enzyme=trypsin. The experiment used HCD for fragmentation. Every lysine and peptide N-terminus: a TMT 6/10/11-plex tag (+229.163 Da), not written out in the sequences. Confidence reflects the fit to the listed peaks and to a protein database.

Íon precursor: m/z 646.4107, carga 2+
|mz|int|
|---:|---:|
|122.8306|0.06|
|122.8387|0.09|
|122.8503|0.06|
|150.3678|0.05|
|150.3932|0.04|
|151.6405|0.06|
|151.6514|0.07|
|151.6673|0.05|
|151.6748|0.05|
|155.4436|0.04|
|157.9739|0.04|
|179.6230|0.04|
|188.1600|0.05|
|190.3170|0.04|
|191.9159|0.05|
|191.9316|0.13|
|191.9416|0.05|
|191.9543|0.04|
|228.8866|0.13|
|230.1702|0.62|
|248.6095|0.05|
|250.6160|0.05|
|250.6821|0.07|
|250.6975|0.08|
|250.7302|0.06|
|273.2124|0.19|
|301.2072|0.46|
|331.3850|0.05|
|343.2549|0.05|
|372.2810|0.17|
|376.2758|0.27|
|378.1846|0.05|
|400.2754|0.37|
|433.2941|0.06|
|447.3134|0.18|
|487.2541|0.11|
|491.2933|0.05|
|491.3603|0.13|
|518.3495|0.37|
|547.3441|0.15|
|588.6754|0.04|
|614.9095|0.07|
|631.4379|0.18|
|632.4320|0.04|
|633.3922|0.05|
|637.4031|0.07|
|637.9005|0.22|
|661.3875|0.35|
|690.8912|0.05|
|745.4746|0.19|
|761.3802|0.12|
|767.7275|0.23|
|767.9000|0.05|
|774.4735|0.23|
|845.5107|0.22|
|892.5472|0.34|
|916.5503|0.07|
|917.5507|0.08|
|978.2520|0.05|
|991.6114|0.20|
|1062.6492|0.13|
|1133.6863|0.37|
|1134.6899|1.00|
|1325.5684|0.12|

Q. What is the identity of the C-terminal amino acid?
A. K, lysine.

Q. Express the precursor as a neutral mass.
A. Taking the proton mass 1.00728 off the m/z and then multiplying by 2 gives 1290.807 Da.

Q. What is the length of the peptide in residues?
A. 8 residues in total.

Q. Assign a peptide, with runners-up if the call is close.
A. AVFNIAAK (high, 99%)

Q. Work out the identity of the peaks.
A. 230.1702 (intact tag); 273.2124 (a1); 301.2072 (b1); 372.2810 (a2); 376.2758 (y1); 400.2754 (b2); 447.3134 (y2); 518.3495 (y3); 547.3441 (b3); 631.4379 (y4); 633.3922 (a4); 637.4031 (parent-H2O 2+); 637.9005 (parent-NH3 2+); 661.3875 (b4); 745.4746 (y5); 774.4735 (b5); 845.5107 (b6); 892.5472 (y6); 916.5503 (b7); 991.6114 (y7)